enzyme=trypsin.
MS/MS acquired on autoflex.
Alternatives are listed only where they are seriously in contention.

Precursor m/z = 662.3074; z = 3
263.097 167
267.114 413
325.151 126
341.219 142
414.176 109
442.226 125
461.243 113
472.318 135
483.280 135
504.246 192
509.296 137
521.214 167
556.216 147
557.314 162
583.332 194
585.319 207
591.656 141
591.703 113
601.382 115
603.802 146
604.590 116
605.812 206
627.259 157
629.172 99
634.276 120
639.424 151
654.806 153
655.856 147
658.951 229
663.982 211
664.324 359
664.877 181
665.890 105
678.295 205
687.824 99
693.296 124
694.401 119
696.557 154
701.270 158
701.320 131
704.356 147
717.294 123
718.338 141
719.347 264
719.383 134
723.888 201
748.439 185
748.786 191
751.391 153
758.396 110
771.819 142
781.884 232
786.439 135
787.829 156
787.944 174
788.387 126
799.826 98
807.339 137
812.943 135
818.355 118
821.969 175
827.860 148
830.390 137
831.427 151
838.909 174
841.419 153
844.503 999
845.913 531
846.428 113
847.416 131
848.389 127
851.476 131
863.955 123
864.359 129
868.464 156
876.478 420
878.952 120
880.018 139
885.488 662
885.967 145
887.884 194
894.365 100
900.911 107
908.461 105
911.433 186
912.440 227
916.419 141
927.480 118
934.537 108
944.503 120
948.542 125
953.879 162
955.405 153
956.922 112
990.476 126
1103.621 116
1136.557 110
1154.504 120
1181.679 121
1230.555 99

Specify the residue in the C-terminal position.
Lysine [K].

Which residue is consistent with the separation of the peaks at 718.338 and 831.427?
Gap 113.089: leucine or isoleucine (L/I), residue mass 113.084.

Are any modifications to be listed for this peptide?
None to report.

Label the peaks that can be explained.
[(461.243, "y3"), (718.338, "y5"), (831.427, "y6"), (944.503, "y7"), (605.812, "y9(2+)"), (788.387, "y12(2+)"), (845.913, "y13(2+)"), (911.433, "y14(2+)"), (521.214, "b8(2+)"), (1154.504, "b9"), (701.320, "y5-17"), (927.480, "y7-17"), (894.365, "b7-18"), (267.114, "a2")]

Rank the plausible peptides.
YMDFAFHEIIQEWQK (high, 99%)

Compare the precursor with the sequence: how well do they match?
-9.3 ppm, based on a calculated m/z of 662.3136.

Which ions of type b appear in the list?
b8 and b9.

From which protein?
Acyloxyacyl hydrolase (AOAH, P28039), residues 500 to 514.